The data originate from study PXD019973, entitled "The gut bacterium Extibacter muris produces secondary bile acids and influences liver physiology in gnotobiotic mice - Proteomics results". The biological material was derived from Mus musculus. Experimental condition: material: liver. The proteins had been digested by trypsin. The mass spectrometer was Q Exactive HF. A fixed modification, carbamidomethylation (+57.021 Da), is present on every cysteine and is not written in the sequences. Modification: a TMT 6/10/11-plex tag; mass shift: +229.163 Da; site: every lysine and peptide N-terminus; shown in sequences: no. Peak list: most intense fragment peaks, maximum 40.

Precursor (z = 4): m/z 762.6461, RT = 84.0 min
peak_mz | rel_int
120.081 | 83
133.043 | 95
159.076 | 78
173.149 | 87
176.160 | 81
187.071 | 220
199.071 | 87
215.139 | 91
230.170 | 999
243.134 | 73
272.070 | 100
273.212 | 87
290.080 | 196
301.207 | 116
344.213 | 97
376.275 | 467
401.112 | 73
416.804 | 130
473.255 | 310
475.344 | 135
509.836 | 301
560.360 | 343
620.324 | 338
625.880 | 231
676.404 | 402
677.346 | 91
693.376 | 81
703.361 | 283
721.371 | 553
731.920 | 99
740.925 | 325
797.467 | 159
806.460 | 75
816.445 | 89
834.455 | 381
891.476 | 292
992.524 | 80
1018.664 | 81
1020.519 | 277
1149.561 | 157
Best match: NEFTLGEECELETM[Oxidation]TGEKVK
Estimated probability: 0.99
Mods: oxidation on M14; Molecular formula: C122[13C]12H218N27[15N]3O45S2; Explained intensity: 78%; Organism: Mus musculus; Residues whose order the peaks leave open: C9-M14, G16-E17
Peak labels:
mz,ion
120.081,imm. F
133.043,imm. C(cam)
159.076,internal-TG
187.071,internal-GE
215.139,internal-TL
230.170,intact tag
243.134,internal-EL
272.070,internal-EC-H2O
290.080,internal-EC
344.213,b1
376.275,y1
416.804,y3^2
473.255,b2
475.344,y2
509.836,y5^2
560.360,y6^2
620.324,b3
693.376,a4
703.361,b4-H2O
721.371,b4
806.460,a5
816.445,b5-H2O
834.455,b5
891.476,b6
992.524,a7
1018.664,y5
1020.519,b7
1149.561,b8